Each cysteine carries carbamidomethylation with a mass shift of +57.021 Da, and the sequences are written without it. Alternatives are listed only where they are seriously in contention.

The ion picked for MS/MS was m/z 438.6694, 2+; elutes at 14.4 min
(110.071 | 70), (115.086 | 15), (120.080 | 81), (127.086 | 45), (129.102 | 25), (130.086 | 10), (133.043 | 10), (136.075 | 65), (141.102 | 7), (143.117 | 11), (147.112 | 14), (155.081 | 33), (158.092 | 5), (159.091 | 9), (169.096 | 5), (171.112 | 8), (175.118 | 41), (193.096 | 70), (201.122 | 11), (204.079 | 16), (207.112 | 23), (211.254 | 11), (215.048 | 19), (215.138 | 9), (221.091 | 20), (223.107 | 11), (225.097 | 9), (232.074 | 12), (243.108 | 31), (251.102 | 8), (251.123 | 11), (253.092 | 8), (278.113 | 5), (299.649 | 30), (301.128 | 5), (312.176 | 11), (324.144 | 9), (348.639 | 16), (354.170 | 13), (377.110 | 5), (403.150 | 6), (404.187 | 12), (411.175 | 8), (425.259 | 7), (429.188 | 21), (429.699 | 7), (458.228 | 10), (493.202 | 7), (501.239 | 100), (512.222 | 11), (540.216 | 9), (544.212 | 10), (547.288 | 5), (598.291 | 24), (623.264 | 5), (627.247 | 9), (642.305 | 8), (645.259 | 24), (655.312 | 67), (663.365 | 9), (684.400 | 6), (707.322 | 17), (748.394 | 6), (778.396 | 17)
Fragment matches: 243.108 [y2 +HS], 429.188 [y3 +W], 544.212 [y4 +D], 645.259 [y5 +T], 403.150 [y6++ +C], 232.074 [b2 +AC], 225.097 [y2-H2O], 411.175 [y3-H2O], 627.247 [y5-H2O], 204.079 [a2], 110.071 [Imm-H], 133.043 [Imm-C(cam)], 159.091 [Imm-W]
Matches:
1. ACTDWHS - 0.90
Modifications: only the fixed ones; Calculated mass: 875.3232 Da; Precursor error: +1.2 ppm; Matched intensity: 19%; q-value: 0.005; Protein match: Uncharacterized protein LOC116306328 (LOC116306328, A0A6P8IYH9); Cleavage: one end was not made by the enzyme; Order not shown by the fragments: H6-S7

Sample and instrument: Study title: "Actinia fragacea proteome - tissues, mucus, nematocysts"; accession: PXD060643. Taxon: Actinia fragacea. Recorded for this sample: extract: SDT buffer protein extract, trypsin digest. Proteolysis: trypsin. Tandem mass spectra were obtained on Q Exactive HF.